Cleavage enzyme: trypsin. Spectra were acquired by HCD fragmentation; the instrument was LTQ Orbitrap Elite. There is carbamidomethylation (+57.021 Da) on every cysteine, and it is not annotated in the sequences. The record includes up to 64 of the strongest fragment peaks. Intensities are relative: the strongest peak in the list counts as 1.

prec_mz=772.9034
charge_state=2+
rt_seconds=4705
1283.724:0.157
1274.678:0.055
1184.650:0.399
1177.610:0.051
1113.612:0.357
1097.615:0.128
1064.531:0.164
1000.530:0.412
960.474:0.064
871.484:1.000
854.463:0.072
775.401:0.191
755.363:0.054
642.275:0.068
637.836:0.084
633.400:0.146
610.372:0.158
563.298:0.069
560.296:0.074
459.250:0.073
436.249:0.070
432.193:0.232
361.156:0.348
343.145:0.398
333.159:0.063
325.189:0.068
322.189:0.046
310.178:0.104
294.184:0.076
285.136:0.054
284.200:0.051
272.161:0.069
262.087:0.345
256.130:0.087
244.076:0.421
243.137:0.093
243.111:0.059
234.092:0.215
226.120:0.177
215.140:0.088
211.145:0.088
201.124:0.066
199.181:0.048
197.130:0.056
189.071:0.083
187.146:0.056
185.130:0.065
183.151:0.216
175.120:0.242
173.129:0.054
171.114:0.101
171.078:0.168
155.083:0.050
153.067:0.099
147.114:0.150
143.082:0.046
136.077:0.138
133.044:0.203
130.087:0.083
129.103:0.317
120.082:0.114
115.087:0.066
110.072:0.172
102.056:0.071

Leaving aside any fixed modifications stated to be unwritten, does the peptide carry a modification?
No modification to report.

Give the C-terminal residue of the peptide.
Residue: arginine (R).

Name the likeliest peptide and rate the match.
  CTVALEPTLTHFR | near certain

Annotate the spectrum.
immonium E = 102.056, immonium H = 110.072, immonium F = 120.082, a1 = 133.044, int(VA) = 171.114, int(TV-CO) = 173.129, y1 = 175.120, int(AL) = 185.130, int(TL-CO) = 187.146, int(TL-H2O) = 197.130, int(TV) = 201.124, int(TL) = 215.140, a2 = 234.092, int(LE) = 243.137, b2-H2O = 244.076, b2 = 262.087, int(TVA) = 272.161, int(VAL) = 284.200, int(HF) = 285.136, y2 = 322.189, a3 = 333.159, b3-H2O = 343.145, b3 = 361.156, b4 = 432.193, y7^2 = 436.249, y3 = 459.250, y4 = 560.296, y7-NH3 = 854.463, y7 = 871.484, y8 = 1000.530, y9 = 1113.612, y10 = 1184.650, y11 = 1283.724

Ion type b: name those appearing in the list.
b2, b3 and b4.

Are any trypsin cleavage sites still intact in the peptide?
No missed cleavages.

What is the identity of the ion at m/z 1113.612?
m/z 1113.612 is due to y9, that is, the last 9 residues (LEPTLTHFR), charge 1+.

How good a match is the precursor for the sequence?
Compared with the calculated m/z (772.8981), the error amounts to +6.8 ppm.